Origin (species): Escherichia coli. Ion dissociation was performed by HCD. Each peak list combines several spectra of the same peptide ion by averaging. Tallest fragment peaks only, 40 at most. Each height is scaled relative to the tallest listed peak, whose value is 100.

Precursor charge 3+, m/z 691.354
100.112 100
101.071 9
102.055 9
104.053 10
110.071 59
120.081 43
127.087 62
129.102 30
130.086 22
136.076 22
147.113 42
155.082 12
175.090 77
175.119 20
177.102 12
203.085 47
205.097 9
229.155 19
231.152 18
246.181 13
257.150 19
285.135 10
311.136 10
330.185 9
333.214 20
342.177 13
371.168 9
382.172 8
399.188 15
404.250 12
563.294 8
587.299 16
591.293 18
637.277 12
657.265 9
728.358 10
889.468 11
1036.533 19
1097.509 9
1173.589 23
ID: AMI(+14.02)EAGAAAVHFEDQLASVK
Estimated probability: 99%
Molecular formula: C91H146N24O29S
Fragment assignments:
* 147.113 = y1
* 246.181 = y2
* 333.214 = y3
* 404.250 = y4
* 889.468 = y8
* 1173.589 = y10
* 203.085 = b2
* 330.185 = b3
* 1036.533 = b11
* 129.102 = y1-H2O
* 130.086 = y1-NH3
* 229.155 = y2-NH3
* 175.090 = a2
* 257.150 = int(I(+14.02)E)
* 285.135 = int(HF)
* 101.071 = immonium Q
* 102.055 = immonium E
* 104.053 = immonium M
* 110.071 = immonium H
* 120.081 = immonium F